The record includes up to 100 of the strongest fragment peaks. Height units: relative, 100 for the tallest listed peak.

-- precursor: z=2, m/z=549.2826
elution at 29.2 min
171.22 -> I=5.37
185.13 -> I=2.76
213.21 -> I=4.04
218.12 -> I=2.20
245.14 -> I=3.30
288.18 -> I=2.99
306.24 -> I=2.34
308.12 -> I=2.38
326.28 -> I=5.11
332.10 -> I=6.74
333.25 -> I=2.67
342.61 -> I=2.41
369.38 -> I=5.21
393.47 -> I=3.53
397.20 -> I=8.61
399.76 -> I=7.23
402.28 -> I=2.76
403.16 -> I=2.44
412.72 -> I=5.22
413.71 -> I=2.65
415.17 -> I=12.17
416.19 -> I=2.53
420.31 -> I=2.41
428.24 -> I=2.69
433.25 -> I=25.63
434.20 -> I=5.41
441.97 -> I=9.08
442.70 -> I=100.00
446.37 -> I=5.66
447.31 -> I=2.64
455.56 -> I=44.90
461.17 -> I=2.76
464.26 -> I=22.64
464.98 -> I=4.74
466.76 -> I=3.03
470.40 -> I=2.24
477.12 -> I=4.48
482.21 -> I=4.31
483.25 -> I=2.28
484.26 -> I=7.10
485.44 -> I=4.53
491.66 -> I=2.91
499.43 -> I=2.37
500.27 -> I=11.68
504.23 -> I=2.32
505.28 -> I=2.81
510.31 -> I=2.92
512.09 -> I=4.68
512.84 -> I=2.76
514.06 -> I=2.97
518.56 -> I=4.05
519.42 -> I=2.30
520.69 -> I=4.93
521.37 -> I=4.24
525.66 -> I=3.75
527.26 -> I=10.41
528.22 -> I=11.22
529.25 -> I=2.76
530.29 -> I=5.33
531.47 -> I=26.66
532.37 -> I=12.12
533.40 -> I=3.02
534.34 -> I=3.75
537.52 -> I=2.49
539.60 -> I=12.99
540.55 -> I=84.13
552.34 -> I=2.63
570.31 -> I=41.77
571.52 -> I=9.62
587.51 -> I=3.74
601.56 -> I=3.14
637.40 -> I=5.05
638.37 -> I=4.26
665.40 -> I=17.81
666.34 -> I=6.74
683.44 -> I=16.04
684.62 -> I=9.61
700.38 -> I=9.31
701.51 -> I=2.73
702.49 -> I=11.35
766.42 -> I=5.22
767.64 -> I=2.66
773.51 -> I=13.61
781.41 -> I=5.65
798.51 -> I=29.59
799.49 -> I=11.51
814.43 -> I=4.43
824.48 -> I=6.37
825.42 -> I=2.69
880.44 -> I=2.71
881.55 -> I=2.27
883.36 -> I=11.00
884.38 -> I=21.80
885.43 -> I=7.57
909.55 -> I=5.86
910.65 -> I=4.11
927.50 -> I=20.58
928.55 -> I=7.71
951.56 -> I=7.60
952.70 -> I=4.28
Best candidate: GLEDIHTNAK (high)
Elemental formula: C46H76N14O17 | Calculated monoisotopic mass: 1096.5513 Da | Precursor mass error: -0.6 ppm | Share of listed intensity explained: 41% | Backbone bonds with an ion: 8 of 9 | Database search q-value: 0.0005 | Species: Thermaerobacillus caldiproteolyticus | Neutral mass: 1096.551 Da | Residues whose order the peaks leave open: G1-L2
Assignments:
| m/z | ion |
|---|---|
| 171.22 | b2 |
| 218.12 | y2 |
| 397.20 | b4-H2O |
| 415.17 | b4 |
| 433.25 | y4 |
| 434.20 | y4 13C |
| 464.26 | y8^2+ |
| 500.27 | a5 |
| 510.31 | b5-H2O |
| 528.22 | b5 |
| 529.25 | b5 13C |
| 540.55 | precursor-H2O^2+ |
| 552.34 | y5-H2O |
| 570.31 | y5 |
| 665.40 | b6 |
| 683.44 | y6 |
| 766.42 | b7 |
| 781.41 | y7-NH3 |
| 798.51 | y7 |
| 799.49 | y7 13C |
| 880.44 | b8 |
| 927.50 | y8 |
| 928.55 | y8 13C |
| 951.56 | b9 |
| 952.70 | b9 13C |

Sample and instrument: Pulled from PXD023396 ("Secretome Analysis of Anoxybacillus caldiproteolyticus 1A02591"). Sampled organism(s): Thermaerobacillus caldiproteolyticus. The sample: strain: 1A02591; material: culture supernatant (secretome); medium: casein medium (0.3% casein, 0.2% yeast extract, artificial seawater, pH 7.5); time: 12 h growth at 55°C; extract: TCA/acetone precipitated proteins, trypsin digest; genome: JAEILW000000000. The digestion used trypsin. Mass spectrometer: LTQ Orbitrap Elite. Fragmentation method: CID. Expect fragment mass errors of up to 0.5 m/z.